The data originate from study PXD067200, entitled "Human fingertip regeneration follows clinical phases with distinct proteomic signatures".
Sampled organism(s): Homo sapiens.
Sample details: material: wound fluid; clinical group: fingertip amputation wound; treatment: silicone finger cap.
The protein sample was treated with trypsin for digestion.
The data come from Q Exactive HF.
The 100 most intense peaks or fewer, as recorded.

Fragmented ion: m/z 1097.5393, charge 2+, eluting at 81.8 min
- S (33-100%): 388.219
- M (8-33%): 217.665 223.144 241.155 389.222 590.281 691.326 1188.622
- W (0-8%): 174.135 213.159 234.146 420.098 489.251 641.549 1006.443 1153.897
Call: (+26.02)-ITYGETGGNSPVQEFTVPGSK
Confidence in the match: 40%
Observed mass: 2193.064 Da
Annotation: 388.219 = y4 | 241.155 = b2 | 389.222 = y4 M+1 | 223.144 = b2-H2O | 1188.622 = y11 | 590.281 = b5 | 691.326 = b6 | 1006.443 = b10 | 213.159 = a2 | 234.146 = y2